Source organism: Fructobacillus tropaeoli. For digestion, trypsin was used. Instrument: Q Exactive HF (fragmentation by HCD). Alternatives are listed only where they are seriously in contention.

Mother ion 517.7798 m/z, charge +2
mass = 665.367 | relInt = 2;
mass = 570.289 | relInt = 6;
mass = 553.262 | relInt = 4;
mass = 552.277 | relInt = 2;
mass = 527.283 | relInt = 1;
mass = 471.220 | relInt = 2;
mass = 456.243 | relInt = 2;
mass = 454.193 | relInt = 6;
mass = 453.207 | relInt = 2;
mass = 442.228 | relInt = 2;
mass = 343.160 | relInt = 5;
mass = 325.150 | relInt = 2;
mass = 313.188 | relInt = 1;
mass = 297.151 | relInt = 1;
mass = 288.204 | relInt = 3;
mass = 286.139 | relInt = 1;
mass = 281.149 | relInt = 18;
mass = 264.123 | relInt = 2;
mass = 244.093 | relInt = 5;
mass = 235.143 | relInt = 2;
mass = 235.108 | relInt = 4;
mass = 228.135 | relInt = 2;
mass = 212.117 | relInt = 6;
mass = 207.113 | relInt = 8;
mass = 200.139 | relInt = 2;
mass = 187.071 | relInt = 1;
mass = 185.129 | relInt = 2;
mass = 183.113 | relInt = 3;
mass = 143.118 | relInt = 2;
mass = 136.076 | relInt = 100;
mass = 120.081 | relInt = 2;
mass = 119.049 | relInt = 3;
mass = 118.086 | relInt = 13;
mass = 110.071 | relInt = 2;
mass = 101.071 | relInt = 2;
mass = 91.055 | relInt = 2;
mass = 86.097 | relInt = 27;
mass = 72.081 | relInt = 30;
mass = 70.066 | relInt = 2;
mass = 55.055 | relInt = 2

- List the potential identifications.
  QVGGEVLAYV (near certain)

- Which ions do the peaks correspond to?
  imm V at 72.08, imm L/I at 86.10, a1 at 101.07, y1 at 118.09, imm Y at 136.08, internal LA at 185.13, internal GE at 187.07, a2 at 200.14, internal AY-CO at 207.11, b2 at 228.14, internal AY at 235.11, internal GGE at 244.09, y2 at 281.15, internal GEV at 286.14, b4-NH3 at 325.15, internal VGGE at 343.16, b5-H2O at 453.21, b5-NH3 at 454.19, b5 at 471.22, b6-H2O at 552.28, b6-NH3 at 553.26, b6 at 570.29, b7-H2O at 665.37

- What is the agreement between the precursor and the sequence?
  m/z calculated: 517.7795. Resulting error: +0.6 ppm.

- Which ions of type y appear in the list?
  y1 and y2.